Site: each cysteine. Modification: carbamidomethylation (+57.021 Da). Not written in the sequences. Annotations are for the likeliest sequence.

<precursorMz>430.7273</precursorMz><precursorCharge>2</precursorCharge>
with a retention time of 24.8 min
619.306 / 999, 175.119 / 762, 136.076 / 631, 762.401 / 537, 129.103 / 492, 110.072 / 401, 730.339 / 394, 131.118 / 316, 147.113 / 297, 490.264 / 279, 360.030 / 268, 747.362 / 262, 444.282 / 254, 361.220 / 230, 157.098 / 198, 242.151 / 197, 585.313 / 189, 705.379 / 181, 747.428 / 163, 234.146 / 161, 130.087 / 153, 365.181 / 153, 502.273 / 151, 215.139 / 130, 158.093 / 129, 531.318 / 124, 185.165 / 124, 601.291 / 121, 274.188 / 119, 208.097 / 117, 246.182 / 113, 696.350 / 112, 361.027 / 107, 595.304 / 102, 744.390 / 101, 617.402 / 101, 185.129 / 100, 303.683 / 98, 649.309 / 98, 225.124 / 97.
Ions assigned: 175.12: y1 +R, 274.19: y2 +V, 361.22: y3 +S, 490.26: y4 +E, 619.31: y5 +E, 747.36: y6 +Q, 242.15: b2 +LQ, 158.09: y1-NH3, 601.29: y5-H2O, 730.34: y6-NH3, 365.18: y6-H2O++, 225.12: b2-NH3
Sequences that fit:
1) LQEESVR	0.99
PTMs: none
Molecular formula: C35H61N11O14
Mass error: +0.1 ppm
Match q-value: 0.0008
Observed mass: 859.440 Da
Order not shown by the fragments: none

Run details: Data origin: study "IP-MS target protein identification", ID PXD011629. Recorded for this sample: material: SDS-PAGE gel band of immunoprecipitate; treatment: immunoprecipitation with monoclonal antibody; extract: antibody pull-down, in-gel digest. Proteins were proteolysed with trypsin. Ion dissociation was performed by HCD.